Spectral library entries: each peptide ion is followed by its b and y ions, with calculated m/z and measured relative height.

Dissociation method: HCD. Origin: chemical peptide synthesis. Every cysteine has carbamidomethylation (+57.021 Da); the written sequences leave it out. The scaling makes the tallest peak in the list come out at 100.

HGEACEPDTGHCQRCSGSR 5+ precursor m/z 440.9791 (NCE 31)
175.119 11 [y1]; 195.088 37 [b2]; 324.130 49 [b3]; 361.672 5 [y6²⁺]; 383.166 16 [y9³⁺]; 395.167 61 [b4]; 402.173 13 [y10³⁺]; 406.204 3 [y4]; 425.701 16 [y7²⁺]; 435.856 38 [y11³⁺]
474.198 32 [y12³⁺]; 505.716 54 [y8²⁺]; 506.549 66 [y13³⁺]; 555.198 49 [b5]; 566.235 11 [y5]; 574.246 26 [y9²⁺]; 602.757 58 [y10²⁺]; 653.280 100 [y11²⁺]; 684.241 10 [b6]; 710.794 86 [y12²⁺]

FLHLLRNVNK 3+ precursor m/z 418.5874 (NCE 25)
147.113 5 [y1]; 261.160 9 [b2]; 372.230 3 [y6²⁺]; 398.219 7 [b3]; 428.772 15 [y7²⁺]; 447.769 2 [b7²⁺]; 497.303 100 [b8²⁺]; 511.303 1 [b4]; 553.843 20 [y9²⁺]; 743.452 6 [y6]
856.536 4 [y7]

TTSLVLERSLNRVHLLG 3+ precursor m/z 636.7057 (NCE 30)
189.123 7 [y2]; 203.103 20 [b2]; 290.135 3 [b3]; 403.219 2 [b4]; 439.266 2 [y4]; 538.335 2 [y5]; 582.852 3 [y10²⁺]; 647.373 5 [y11²⁺]; 703.915 19 [y12²⁺]; 735.425 2 [b13²⁺]
753.449 29 [y13²⁺]; 803.955 18 [b14²⁺]; 808.479 2 [y7]; 809.991 21 [y14²⁺]; 853.507 100 [y15²⁺]; 860.497 11 [b15²⁺]; 904.031 9 [y16²⁺]

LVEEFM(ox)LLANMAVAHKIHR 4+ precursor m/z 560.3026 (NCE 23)
175.119 7 [y1]; 213.160 14 [b2]; 342.202 1 [b3]; 416.565 2 [y11³⁺]; 454.259 5 [y12³⁺]; 466.283 7 [y8²⁺]; 471.245 1 [b4]; 531.803 11 [y9²⁺]; 540.966 2 [y14³⁺]; 588.825 34 [y10²⁺]
589.988 7 [y15³⁺]; 618.313 8 [b5]; 624.343 100 [y11²⁺]; 676.017 19 [y17³⁺]; 680.885 31 [y12²⁺]; 709.040 5 [y18³⁺]; 737.427 26 [y13²⁺]; 765.349 14 [b6]; 810.945 2 [y14²⁺]; 878.433 23 [b7]
884.479 4 [y15²⁺]; 991.517 2 [b8]

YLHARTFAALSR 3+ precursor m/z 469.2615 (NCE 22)
277.155 8 [b2]; 321.180 1 [b5²⁺]; 371.703 1 [b6²⁺]; 375.235 3 [y3]; 414.214 8 [b3]; 445.238 5 [b7²⁺]; 446.272 5 [y4]; 461.267 4 [y8²⁺]; 480.756 6 [b8²⁺]; 496.785 30 [y9²⁺]
516.275 3 [b9²⁺]; 517.309 5 [y5]; 565.315 100 [y10²⁺]; 621.857 10 [y11²⁺]

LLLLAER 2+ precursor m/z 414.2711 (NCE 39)
175.119 75 [y1]; 227.175 67 [b2]; 304.162 7 [y2]; 340.259 4 [b3]; 375.199 37 [y3]; 488.283 65 [y4]; 601.367 100 [y5]; 714.451 21 [y6]